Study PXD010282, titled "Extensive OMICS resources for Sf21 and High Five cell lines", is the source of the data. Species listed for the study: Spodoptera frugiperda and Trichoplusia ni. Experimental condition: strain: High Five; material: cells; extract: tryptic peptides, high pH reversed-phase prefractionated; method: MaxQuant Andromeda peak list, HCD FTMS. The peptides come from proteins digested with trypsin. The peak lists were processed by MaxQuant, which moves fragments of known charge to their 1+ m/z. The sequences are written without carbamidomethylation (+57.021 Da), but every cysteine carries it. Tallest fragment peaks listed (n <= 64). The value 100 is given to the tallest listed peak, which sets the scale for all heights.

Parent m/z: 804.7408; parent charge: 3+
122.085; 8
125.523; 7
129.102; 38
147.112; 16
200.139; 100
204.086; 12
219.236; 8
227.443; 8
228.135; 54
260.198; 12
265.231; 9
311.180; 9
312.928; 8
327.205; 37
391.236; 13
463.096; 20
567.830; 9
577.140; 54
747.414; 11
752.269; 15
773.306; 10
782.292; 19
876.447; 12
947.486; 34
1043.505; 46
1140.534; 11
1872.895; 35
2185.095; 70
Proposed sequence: NLVNVTHTEEEAKAEAADVMIK
P(correct): 0.90
Modified residues: none | Formula: C102H170N28O37S | Error: +0.1 ppm | Bonds covered: 9 of 21 | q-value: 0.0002 | From protein: Cytochrome c1, heme protein, mitochondrial (LOC113498160, A0A7E5VZW6) | Protein positions: 115-136
Fragment ions: y1-H2O = 129.102, y1 = 147.112, a2 = 200.139, b2 = 228.135, y2 = 260.198, b3 = 327.205, y3 = 391.236, y7 = 747.414, y8 = 876.447, y9 = 947.486, y19++ = 1043.505, y17 = 1872.895, y20 = 2185.095